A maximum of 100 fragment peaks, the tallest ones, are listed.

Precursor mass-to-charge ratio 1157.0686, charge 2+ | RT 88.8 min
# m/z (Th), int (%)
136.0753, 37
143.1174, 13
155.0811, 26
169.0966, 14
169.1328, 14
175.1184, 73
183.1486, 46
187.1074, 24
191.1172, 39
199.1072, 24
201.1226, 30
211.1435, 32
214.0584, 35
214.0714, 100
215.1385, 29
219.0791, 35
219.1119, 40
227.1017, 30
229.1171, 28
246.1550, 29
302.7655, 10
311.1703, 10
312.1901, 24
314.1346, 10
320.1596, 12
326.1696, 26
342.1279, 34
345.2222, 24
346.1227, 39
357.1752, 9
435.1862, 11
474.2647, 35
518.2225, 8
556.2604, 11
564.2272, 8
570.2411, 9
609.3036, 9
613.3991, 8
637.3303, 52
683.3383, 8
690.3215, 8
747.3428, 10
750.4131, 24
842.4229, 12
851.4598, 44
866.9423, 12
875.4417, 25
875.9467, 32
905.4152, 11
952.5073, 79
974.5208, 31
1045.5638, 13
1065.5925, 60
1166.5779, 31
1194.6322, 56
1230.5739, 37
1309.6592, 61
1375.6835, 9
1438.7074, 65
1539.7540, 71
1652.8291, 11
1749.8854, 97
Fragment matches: 175.12 = y1 +R, 246.16 = y2 +A, 345.22 = y3 +V, 474.26 = y4 +E, 637.33 = y5 +Y, 750.41 = y6 +L, 851.46 = y7 +T, 952.51 = y8 +T, 1065.59 = y9 +L, 1194.63 = y10 +E, 1309.66 = y11 +D, 1438.71 = y12 +E, 1539.75 = y13 +T, 1652.83 = y14 +L, 1749.89 = y15 +P, 875.44 = y15²⁺, 219.11 = b2 +AF, 320.16 = b3 +T, 435.19 = b4 +D, 564.23 = b5 +E, 191.12 = a2, 183.15 = PL-CO internal, 199.11 = EP-CO internal, 201.12 = EV-CO internal, 211.14 = PL internal, 215.14 = LT internal, 227.10 = EP internal, 229.12 = EV internal, 312.19 = PLT internal, 342.13 = DEP internal, 346.12 = TDE internal, 556.26 = PLTED internal, 136.08 = immonium Y, 875.95 = y15²⁺ 13C
Best match: AFTDEPLTEDELTTLYEVAR [very high, 99%]
Modifications: none; Error: +7.2 ppm; Intensity explained: 71%; Cleavages seen: 18 of 19; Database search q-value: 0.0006; Precursor neutral mass: 2312.123 Da; Residues the ladder does not order: A1-F2

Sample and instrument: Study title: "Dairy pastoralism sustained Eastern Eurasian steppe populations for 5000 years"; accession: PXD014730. Recorded for this sample: organism: Homo sapiens (ancient); material: dental calculus; extract: demineralized, SP3 protein extraction. Cleavage enzyme: trypsin. The instrument was Q Exactive.